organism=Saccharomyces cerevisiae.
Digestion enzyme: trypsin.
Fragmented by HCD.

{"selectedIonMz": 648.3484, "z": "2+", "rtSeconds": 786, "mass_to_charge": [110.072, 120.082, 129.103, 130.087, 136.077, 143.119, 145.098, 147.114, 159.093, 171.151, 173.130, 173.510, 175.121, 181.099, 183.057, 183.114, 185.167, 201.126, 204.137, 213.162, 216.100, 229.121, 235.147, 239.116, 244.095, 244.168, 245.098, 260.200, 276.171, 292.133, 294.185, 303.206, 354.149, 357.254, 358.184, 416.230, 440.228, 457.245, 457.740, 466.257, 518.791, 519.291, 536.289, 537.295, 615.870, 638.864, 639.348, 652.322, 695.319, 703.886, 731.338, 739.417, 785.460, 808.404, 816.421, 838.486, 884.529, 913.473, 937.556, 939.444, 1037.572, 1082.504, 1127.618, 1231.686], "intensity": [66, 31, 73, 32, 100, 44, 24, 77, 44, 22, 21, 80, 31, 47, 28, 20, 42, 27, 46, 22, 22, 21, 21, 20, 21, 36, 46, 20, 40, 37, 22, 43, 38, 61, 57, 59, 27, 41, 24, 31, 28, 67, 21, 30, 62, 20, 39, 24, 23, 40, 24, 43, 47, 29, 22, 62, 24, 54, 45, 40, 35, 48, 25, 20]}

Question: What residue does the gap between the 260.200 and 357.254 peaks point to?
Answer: A residue mass of 97.053, that of proline (P), matches the observed gap of 97.054.

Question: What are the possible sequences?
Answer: HTQDNVIMPLK, 99%

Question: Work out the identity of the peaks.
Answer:
- 110.072: imm H
- 129.103: y1-H2O
- 130.087: y1-NH3
- 147.114: y1
- 239.116: b2
- 260.200: y2
- 357.254: y3
- 639.348: precursor-H2O 2+
- 695.319: b6
- 808.404: b7
- 939.444: b8

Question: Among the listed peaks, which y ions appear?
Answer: y1, y2 and y3.